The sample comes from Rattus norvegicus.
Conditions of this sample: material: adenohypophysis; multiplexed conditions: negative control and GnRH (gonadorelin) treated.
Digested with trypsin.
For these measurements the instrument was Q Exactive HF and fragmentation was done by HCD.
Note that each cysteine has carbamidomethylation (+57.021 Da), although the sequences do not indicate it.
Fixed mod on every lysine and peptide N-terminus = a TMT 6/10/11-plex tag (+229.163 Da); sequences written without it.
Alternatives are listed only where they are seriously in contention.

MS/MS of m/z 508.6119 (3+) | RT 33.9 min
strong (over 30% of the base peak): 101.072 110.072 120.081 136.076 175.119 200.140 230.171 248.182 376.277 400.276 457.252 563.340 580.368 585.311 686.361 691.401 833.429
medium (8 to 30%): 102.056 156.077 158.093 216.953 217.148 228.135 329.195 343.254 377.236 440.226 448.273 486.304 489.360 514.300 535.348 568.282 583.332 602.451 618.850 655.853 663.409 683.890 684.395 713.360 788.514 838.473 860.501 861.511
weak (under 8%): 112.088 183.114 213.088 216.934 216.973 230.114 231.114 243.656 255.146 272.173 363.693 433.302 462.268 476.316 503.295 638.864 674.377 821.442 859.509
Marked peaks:
y1: 175.119
y2: 272.173
y3: 329.195
y4: 457.252
y5: 585.311
y6: 686.361
y7: 833.429
b1: 343.254
b2: 400.276
b3: 563.340
b4: 691.401
b5: 838.473
y1-NH3: 158.093
y2-NH3: 255.146
y4-NH3: 440.226
y5-NH3: 568.282
b4-NH3: 674.377
b5-NH3: 821.442
a3: 535.348
a4: 663.409
internal TQ: 230.114
immonium Q: 101.072
immonium R-NH3: 112.088
immonium F: 120.081
immonium Y: 136.076
whole tag: 230.171
Possible sequences:
1. LGYQFTQQGPR [firm]
Theoretical neutral mass: 1522.8095 Da | Error: +2.9 ppm | Backbone bonds with an ion: 10 of 10 | From protein: Tropomodulin 3 (Tmod3, F7F0R0) | Protein positions: 318-328 | Residues whose order the peaks leave open: none